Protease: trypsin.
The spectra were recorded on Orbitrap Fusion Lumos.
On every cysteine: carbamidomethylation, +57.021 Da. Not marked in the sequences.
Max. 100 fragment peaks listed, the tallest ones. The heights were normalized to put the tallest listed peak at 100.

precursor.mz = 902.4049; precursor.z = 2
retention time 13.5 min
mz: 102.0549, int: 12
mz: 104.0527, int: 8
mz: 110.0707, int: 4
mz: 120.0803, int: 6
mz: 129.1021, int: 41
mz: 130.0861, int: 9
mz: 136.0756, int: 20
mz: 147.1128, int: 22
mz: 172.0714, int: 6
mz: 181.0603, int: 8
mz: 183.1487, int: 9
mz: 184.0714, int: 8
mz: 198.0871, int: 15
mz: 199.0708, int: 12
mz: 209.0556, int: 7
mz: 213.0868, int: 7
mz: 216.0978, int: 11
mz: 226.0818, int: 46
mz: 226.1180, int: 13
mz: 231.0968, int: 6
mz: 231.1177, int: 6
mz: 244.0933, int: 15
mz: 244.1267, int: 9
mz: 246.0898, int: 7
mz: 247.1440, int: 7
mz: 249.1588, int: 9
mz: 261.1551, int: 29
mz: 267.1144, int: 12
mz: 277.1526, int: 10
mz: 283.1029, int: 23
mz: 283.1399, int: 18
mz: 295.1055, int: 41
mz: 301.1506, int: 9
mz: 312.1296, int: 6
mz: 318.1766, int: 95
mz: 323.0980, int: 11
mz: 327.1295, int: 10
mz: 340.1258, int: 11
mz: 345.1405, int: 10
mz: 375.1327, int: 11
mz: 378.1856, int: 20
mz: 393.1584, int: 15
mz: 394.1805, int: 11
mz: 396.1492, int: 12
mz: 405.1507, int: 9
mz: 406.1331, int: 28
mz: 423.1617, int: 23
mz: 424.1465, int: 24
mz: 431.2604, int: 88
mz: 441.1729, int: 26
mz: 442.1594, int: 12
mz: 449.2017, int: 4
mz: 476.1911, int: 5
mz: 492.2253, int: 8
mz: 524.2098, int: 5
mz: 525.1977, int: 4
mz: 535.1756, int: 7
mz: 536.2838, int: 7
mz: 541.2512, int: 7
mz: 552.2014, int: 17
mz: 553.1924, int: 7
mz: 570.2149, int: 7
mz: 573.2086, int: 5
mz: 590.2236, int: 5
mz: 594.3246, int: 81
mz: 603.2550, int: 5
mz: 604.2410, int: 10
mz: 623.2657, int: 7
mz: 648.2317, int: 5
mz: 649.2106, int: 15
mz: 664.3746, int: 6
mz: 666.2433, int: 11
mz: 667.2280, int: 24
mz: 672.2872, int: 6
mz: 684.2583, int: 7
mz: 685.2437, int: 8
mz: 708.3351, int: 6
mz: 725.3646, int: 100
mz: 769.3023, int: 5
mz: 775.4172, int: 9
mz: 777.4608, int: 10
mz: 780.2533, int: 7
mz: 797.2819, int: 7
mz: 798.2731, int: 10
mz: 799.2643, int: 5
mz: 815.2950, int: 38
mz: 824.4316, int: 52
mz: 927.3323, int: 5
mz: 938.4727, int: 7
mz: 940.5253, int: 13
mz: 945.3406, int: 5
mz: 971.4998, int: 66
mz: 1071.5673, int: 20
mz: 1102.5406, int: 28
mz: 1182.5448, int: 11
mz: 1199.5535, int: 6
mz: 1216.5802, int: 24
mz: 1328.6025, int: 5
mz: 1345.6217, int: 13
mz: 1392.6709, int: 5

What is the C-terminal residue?
K (lysine).

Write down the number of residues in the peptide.
Number of residues: 16.

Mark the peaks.
147.1128  y(1) +K
261.1551  y(2) +N
318.1766  y(3) +G
431.2604  y(4) +L
594.3246  y(5) +Y
725.3646  y(6) +M
824.4316  y(7) +V
971.4998  y(8) +F
1102.5406  y(9) +M
1216.5802  y(10) +N
1345.6217  y(11) +E
244.0933  b(2) +EN
129.1021  y(1)-H2O
130.0861  y(1)-NH3
244.1267  y(2)-NH3
301.1506  y(3)-NH3
708.3351  y(6)-NH3
1199.5535  y(10)-NH3
1328.6025  y(11)-NH3
226.0818  b(2)-H2O
283.1029  b(3)-H2O
340.1258  b(4)-H2O
441.1729  b(5)-H2O
442.1594  b(5)-NH3
570.2149  b(6)-H2O
684.2583  b(7)-H2O
685.2437  b(7)-NH3
815.2950  b(8)-H2O
102.0549  a(1)
216.0978  a(2)
172.0714  int(NG)
213.0868  int(TE-H2O)
231.0968  int(TE)
231.1177  int(VM)
246.0898  int(NM)
247.1440  int(FV)
249.1588  int(YL-CO)
277.1526  int(YL)
327.1295  int(TEN-H2O)
345.1405  int(TEN)
375.1327  int(ENM)
378.1856  int(MFV)
393.1584  int(NMF)
394.1805  int(VMY)
492.2253  int(NMFV)
104.0527  imm. M
120.0803  imm. F
136.0756  imm. Y

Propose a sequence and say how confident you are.
ENGGTENMFVMYLGNK [99%]